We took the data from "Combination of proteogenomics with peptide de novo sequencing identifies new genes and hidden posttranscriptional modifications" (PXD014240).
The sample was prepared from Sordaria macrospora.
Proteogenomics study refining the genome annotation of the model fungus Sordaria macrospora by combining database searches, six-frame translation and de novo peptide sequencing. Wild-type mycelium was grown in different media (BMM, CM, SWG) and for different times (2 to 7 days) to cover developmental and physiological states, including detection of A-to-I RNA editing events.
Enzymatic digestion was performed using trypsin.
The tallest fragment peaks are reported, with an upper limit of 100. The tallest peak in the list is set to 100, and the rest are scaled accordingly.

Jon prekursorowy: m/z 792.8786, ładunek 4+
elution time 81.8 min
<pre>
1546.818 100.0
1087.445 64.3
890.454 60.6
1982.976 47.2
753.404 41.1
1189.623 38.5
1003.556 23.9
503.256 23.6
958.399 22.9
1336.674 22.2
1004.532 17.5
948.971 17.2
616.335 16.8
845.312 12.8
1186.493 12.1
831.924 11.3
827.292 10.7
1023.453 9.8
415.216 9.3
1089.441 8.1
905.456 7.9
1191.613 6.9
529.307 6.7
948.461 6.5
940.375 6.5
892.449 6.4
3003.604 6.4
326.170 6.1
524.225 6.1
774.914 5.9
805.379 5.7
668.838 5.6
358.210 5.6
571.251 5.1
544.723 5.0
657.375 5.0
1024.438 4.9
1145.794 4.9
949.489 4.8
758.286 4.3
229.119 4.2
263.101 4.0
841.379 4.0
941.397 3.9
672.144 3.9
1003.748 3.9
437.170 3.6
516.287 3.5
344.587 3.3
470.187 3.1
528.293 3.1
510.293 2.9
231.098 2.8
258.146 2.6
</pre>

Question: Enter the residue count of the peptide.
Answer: Its length is 28 residues.

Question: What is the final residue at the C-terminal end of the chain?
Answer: R = arginine.

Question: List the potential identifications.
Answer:
  TGGNGHM(+15.99)SSLEVSSFDPLFWLHHINVDR (very strong, 99%)

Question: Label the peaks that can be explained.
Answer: y4+ 503.256, y5+ 616.335, y6+ 753.404, y7+ 890.454, y8+ 1003.556, y9+ 1189.623, y10+ 1336.674, y10++ 668.838, y12+ 1546.818, y12+++ 516.287, y15++ 948.461, y16+ 1982.976, b6+ 524.225, b8+ 758.286, b9+ 845.312, b10+ 958.399, b11+ 1087.445, b12+ 1186.493, b9-H2O+ 827.292, b10-H2O+ 940.375, b10-NH3+ 941.397, int(EV) 229.119, int(FD) 263.101, int(DPL) 326.170, int(PLF) 358.210, int(PLFWL) 657.375

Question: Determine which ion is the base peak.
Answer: m/z 1546.818: y12+, the last 12 residues (PLFWLHHINVDR), charge 1+.

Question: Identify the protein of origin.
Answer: tyrosinase (SMACR_01459, A0A8S8ZTB1), residues 358 to 385.